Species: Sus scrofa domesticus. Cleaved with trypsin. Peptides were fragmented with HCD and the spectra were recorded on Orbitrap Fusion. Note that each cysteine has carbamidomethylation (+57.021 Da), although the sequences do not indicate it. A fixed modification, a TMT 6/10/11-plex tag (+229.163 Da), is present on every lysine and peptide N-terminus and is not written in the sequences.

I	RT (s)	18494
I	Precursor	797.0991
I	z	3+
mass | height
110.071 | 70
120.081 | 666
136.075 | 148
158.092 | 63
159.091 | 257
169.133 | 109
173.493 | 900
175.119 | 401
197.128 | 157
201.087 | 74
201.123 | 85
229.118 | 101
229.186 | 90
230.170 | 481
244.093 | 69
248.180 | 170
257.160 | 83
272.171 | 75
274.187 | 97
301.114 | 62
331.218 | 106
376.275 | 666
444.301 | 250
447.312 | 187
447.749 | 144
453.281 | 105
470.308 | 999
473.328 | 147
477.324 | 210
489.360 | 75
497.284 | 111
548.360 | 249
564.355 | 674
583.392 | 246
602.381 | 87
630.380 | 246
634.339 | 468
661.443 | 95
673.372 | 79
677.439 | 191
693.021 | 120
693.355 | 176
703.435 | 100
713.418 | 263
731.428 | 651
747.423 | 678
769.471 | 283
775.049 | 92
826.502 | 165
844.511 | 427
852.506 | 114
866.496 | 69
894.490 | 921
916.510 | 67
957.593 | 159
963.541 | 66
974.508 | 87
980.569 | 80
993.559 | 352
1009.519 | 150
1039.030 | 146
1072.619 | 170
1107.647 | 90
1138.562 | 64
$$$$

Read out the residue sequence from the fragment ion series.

The precursor appears at m/z 797.0991 with charge 3+; its neutral mass is 2388.275 Da.

Here is the y series, read from the C-terminus and starting from water plus a proton (19.018):
y1 175.119: +156.101 = R
y2 274.187: +99.068 = V
y4 470.308: +196.121 = a mass that would fit P + V
y5 583.392: +113.084 = L/I
y6 769.471: +186.079 = W
y7 916.510: +147.039 = M(+15.99)
Intact peptide (MH+) less the final y ion: 1472.77 = a stretch that the mass alone does not identify

With a proton (1.007) as the starting point, the b ladder from the N-terminus reads:
b1 331.218: +330.211 = T with the terminal +229.16
b2 444.301: +113.083 = L/I
b3 630.380: +186.079 = W
b4 731.428: +101.048 = T
b5 844.511: +113.083 = L/I
b6 957.593: +113.082 = L/I
b7 1072.619: +115.026 = D

Between the cleavages of b 1072.619 and y 916.510, by the precursor mass: 401.16 = a stretch that the mass alone does not identify

From these steps alone: TLWTLLD[gap 401.16]M[Oxidation]WL[gap 196.121]VR. Read L as L or I.

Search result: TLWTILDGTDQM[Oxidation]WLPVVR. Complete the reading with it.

401.16 = GTDQ (calculated 401.155)
196.121 = PV (calculated 196.121)
The peptide's calculated mass is 2388.271 Da.

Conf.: 99%
Fragment ions:
mz,ion
158.09,y1-NH3+
159.09,immonium W
175.12,y1+
230.17,whole tag
257.16,y2-NH3+
274.19,y2+
331.22,b1+
444.30,b2+
453.28,y4-NH3+
470.31,y4+
583.39,y5+
602.38,a3+
630.38,b3+
703.44,a4+
713.42,b4-H2O+
731.43,b4+
769.47,y6+
826.50,b5-H2O+
844.51,b5+
852.51,y7-CH4SO+
916.51,y7+
957.59,b6+
980.57,y8-CH4SO+
1072.62,b7+